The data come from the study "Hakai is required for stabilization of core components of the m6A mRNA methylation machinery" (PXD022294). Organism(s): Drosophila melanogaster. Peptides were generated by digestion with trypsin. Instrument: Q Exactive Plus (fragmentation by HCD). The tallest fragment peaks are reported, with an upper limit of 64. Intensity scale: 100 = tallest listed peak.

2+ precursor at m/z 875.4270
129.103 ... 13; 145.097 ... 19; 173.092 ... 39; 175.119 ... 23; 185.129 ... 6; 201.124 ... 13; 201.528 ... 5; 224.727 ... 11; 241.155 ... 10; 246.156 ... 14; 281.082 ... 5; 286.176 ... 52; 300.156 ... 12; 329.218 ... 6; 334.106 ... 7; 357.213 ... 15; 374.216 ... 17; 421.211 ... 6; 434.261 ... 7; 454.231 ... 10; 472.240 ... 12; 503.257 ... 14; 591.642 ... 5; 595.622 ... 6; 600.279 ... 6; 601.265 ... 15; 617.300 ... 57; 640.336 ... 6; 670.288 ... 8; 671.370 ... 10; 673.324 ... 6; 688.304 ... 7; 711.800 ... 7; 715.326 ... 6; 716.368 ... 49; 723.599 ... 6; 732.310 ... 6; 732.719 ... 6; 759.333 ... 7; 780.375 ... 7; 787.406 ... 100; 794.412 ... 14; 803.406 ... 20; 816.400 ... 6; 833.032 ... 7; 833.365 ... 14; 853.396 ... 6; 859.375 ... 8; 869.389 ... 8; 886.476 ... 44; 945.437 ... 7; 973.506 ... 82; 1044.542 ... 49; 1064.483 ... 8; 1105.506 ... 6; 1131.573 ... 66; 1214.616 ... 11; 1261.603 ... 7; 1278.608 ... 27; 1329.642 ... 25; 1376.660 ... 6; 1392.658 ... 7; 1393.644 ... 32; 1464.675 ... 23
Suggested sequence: TALAN[+0.9840]M[+15.9949]SASVAVNEQAR
Match confidence: secure
Modifications: deamidation on N5 and oxidation on M6 | Chemical formula: C70H120N22O28S | Precursor mass error: +1.8 ppm | Explained intensity: 77% | Bonds covered: 15 of 16 | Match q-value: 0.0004 | From protein: Kinesin heavy chain (Khc, P17210) | Position in protein: 420-436 | Order not shown by the fragments: T1-A2
Assigned peaks: [(145.097, "a2"), (173.092, "b2"), (175.119, "y1"), (185.129, "int. AL"), (246.156, "y2"), (286.176, "b3"), (300.156, "int. LAN[+0.9840]"), (329.218, "a4"), (334.106, "int. AN[+0.9840]M[+15.9949]"), (357.213, "b4"), (374.216, "y3"), (454.231, "b5-H2O"), (472.240, "b5"), (503.257, "y4"), (600.279, "y5-NH3"), (601.265, "b6-H2O"), (617.300, "y5"), (688.304, "b7-H2O"), (716.368, "y6"), (759.333, "b8-H2O"), (780.375, "y15-H2O 2+"), (787.406, "y7"), (886.476, "y8"), (945.437, "b10-H2O"), (973.506, "y9"), (1044.542, "y10"), (1131.573, "y11"), (1214.616, "y12-CH4SO"), (1278.608, "y12"), (1329.642, "y13-CH4SO"), (1393.644, "y13"), (1464.675, "y14")]